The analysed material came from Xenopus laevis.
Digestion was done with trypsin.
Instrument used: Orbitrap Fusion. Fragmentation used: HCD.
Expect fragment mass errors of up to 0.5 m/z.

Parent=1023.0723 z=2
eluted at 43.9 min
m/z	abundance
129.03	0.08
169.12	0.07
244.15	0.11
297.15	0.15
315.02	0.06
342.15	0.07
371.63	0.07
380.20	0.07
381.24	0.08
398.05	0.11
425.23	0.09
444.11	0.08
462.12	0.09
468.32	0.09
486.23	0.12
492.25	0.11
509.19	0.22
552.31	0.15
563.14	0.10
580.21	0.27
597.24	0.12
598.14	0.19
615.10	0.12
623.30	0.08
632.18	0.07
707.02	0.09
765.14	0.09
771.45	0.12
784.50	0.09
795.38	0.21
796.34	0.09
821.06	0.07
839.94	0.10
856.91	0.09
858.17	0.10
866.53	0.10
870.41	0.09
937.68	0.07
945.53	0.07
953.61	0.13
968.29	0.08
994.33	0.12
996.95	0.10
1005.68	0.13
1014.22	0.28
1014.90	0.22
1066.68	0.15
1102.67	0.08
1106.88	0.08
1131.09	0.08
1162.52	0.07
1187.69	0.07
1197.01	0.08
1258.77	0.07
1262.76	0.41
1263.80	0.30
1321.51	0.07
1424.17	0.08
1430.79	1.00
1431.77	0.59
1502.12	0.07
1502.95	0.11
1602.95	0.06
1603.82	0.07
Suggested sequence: QGQETAPAPVLSAPVLNKPK
Estimated confidence: firm, 99%
Lower-ranked matches: nothing close
Modified residues: none
Elemental formula: C91H153N25O28
Theoretical neutral mass: 2044.1317 Da
Intensity explained: 60%
Cleavages seen: 10 of 19
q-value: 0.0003
Order not fixed by the main ion series: Q1-E4, P7-A8, P9-V10, P14-L16, N17-K18, P19-K20
Fragment ions: 1430.79 y14; 1431.77 y14 iso1; 1262.76 y12; 1263.80 y12 iso1; 1014.22 parent-18^2; 1014.90 parent-17^2; 795.38 y7; 598.14 b6-17; 1066.68 y10; 297.15 b3-17; 953.61 y9; 486.23 y4; 597.24 b6-18; 615.10 b6; 244.15 y2; 866.53 y8; 796.34 y7 iso1; 765.14 b8-18; 707.02 y14-18^2; 468.32 y4-18; 425.23 b4-18; 129.03 y1-18; 632.18 y12^2; 169.12 b2-17; 1603.82 y16 iso1; 1162.52 b12-17; 1502.12 y15; 1602.95 y16